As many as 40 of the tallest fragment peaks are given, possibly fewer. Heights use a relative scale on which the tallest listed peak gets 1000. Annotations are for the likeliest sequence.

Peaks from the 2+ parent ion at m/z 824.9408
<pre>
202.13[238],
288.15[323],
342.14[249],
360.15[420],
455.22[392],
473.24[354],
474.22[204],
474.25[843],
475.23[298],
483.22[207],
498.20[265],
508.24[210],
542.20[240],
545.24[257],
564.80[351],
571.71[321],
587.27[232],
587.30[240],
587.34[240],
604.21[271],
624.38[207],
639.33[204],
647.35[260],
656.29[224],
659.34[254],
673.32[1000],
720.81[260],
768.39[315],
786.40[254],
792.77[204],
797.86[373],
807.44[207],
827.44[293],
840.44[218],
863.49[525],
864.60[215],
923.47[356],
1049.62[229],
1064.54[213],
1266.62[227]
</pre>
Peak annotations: 474.25 is y4, 587.34 is y5, 863.49 is y7, 360.15 is b4, 473.24 is b5, 673.32 is b7, 786.40 is b8, 342.14 is b4-H2O, 455.22 is b5-H2O, 656.29 is b7-NH3, 768.39 is b8-H2O, 288.15 is internal-SSI
First choice: GQSSIEAIYILEPTK, highly likely, 90%
Precursor mass error: -3.0 ppm | Intensity explained: 42% | Bond coverage: 6 of 14 | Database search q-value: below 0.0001 | Protein: Protein transport protein SEC1 (SEC1, P30619) | Position in protein: 65-79 | Stretches of unproven order: G1-S4, E6-A7, Y9-I10, E12-K15

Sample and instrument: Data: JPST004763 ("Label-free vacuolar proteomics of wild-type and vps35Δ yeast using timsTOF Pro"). Organism: Saccharomyces cerevisiae. Sample conditions: strain: BY4741; material: isolated vacuoles; genotype: vps35 deletion; time: stationary phase. Proteins were proteolysed with trypsin. The data come from timsTOF Pro.